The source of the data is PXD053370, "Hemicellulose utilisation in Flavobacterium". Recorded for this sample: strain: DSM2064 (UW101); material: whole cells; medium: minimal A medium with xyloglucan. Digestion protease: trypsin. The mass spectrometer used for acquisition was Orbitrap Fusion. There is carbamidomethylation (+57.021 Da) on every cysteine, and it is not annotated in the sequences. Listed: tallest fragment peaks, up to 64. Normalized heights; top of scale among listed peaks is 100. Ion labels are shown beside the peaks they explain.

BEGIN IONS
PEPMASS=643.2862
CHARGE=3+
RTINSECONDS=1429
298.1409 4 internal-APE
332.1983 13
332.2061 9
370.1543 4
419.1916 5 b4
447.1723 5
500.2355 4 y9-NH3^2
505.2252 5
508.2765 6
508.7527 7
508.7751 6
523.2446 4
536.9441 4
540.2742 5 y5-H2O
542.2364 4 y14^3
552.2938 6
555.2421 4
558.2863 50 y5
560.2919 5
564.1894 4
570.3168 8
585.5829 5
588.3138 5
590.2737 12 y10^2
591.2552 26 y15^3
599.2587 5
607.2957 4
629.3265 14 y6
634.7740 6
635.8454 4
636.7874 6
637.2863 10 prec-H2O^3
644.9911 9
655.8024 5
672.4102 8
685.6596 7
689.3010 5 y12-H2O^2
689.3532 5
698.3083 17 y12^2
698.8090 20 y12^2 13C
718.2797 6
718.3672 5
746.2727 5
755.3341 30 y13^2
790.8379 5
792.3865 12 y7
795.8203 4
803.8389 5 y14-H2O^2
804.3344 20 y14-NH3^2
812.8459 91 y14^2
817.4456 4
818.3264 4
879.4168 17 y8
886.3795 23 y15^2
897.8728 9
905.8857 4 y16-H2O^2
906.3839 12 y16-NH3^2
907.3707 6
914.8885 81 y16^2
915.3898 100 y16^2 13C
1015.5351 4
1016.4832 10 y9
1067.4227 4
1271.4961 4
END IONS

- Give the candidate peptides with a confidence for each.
  VGFN[Deamidated]NSEYHSYAPEANK (98%)